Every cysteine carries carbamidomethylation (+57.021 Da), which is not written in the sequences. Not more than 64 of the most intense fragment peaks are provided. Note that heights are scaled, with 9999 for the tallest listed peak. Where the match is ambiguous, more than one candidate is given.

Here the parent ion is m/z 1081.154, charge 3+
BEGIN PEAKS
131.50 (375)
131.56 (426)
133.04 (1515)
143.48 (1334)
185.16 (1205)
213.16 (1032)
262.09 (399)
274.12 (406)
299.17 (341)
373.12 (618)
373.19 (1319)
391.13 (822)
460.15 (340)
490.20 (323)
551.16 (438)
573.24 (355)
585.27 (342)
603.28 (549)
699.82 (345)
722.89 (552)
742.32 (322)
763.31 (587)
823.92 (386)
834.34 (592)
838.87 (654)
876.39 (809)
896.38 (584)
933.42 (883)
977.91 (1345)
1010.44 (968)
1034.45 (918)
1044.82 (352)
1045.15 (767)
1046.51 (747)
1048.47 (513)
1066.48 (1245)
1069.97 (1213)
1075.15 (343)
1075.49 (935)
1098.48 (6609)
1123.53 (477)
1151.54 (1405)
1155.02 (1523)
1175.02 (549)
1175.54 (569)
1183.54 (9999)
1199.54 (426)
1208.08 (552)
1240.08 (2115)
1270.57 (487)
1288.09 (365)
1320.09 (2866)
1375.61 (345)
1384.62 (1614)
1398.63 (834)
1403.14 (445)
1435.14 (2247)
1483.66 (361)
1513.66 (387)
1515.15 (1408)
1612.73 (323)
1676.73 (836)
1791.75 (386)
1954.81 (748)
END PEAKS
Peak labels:
y5 742.32
y9 1199.54
y10 1270.57
y11 1398.63
y11^2+ 699.82
y12 1513.66
y13 1676.73
y13^2+ 838.87
y14 1791.75
y14^2+ 896.38
y15 1954.81
y15^2+ 977.91
y16^2+ 1034.45
y17^2+ 1069.97
y18^2+ 1098.48
y19^2+ 1155.02
y20^2+ 1183.54
y21^2+ 1240.08
y22^2+ 1320.09
y23^2+ 1384.62
y24^2+ 1435.14
y25^2+ 1515.15
y25^3+ 1010.44
b2 213.16
b3 373.19
b5 603.28
b6 763.31
b7 876.39
b8 933.42
b9 1046.51
y13-CH4SO 1612.73
y18-CH4SO^2+ 1066.48
y20-CH4SO^2+ 1151.54
y20-NH3^2+ 1175.02
y21-CH4SO^2+ 1208.08
y22-CH4SO^2+ 1288.09
y23-H2O^2+ 1375.61
y24-CH4SO^2+ 1403.14
b5-H2O 585.27
a2 185.16
precursor-H2O^3+ 1075.15
int CT 262.09
int LC 274.12
int GIGA 299.17
int CTE-H2O 373.12
int CTE 391.13
int CTEC 551.16
imm(C(cam)) 133.04
precursor-H2O^3+ M+1 1075.49
Putative IDs:
1. VLCTECIGIGAIYDYDQAENTLREM[Oxidation]M[Dioxidation]K	0.85
PTMs: oxidation on M25 and dioxidation on M26
Theoretical neutral mass: 3240.4447 Da
Bond coverage: 18 of 26
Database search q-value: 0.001
From protein: Condensin complex subunit capg-1 (capg-1, G5EFJ4)
Position in protein: 735-761
Species: Caenorhabditis elegans
Residues the ladder does not order: V1-L2, E19-L22, R23-K27

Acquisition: Species: Caenorhabditis elegans. The sample: treatment: BS3 cross-linking; dose: 0.5 mM BS3; extract: in-gel trypsin digest of cross-linked bands. The proteins underwent trypsin digestion. The experiment used Orbitrap Ascend as its mass spectrometer.